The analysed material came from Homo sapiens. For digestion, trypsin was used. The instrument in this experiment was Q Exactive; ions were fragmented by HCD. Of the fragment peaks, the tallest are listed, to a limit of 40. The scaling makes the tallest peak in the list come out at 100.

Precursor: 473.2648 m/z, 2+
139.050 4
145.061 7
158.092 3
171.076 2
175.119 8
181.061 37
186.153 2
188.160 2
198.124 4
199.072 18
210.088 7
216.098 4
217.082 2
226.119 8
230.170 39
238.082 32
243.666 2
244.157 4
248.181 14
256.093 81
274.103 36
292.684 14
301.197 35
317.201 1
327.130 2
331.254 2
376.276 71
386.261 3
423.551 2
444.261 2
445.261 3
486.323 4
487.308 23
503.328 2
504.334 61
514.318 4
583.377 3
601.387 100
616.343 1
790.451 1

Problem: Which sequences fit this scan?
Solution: [Acetyl]-SSGAPQK[TMT6plex]
Confidence: confident, 99%

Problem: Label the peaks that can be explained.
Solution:
- internal SG, 145.061
- internal PQ-CO, 198.124
- b2-H2O, 199.072
- internal SGA, 216.098
- b2, 217.082
- internal PQ, 226.119
- cleaved tag, 230.170
- b3-H2O, 256.093
- b3, 274.103
- b4-H2O, 327.130
- y1, 376.276
- y2-H2O, 486.323
- y2-NH3, 487.308
- y2, 504.334
- y3-H2O, 583.377
- y3, 601.387

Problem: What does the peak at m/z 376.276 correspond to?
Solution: m/z 376.276 is assigned as y1, that is, the last residue (K), charge 1+.